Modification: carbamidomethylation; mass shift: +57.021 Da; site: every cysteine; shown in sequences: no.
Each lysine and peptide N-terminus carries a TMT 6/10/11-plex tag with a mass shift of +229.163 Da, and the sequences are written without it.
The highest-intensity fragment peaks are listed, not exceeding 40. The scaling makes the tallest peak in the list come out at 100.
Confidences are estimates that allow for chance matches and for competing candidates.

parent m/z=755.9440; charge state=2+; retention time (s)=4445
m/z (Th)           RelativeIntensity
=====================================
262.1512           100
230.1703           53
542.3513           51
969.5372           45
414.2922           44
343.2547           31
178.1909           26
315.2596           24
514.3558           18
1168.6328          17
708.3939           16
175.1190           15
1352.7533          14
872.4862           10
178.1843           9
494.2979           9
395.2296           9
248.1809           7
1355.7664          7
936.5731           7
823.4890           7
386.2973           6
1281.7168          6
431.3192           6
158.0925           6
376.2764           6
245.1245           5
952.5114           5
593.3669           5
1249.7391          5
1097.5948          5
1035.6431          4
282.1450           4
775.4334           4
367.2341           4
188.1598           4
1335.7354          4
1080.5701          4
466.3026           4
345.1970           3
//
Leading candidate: LAQPPSLVVDSR, probability 99%
Molecular formula: C64[13C]4H116N17[15N]O20
Theoretical neutral mass: 1509.8718 Da
Mass error: +1.1 ppm
Share of listed intensity explained: 81%
Bond coverage: 10 of 11
Protein match: E3 ubiquitin-protein ligase RNF31 (RNF31, Q96EP0)
Species: Homo sapiens
Precursor neutral mass: 1509.873 Da
Residues whose order the peaks leave open: V9-D10
What each peak is: 158.0925 y1-NH3, 175.1190 y1, 230.1703 cleaved tag, 245.1245 y2-NH3, 262.1512 y2, 282.1450 internal-PPS, 315.2596 a1, 343.2547 b1, 386.2973 a2, 395.2296 internal-PPSL, 414.2922 b2, 494.2979 internal-PPSLV, 514.3558 a3, 542.3513 b3, 593.3669 internal-PPSLVV, 775.4334 y7, 823.4890 b6, 872.4862 y8, 936.5731 b7, 952.5114 y9-NH3, 969.5372 y9, 1035.6431 b8, 1080.5701 y10-NH3, 1097.5948 y10, 1168.6328 y11, 1249.7391 b10

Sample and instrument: This one is from Homo sapiens. Protein digestion was performed with trypsin. Setup: Q Exactive, HCD.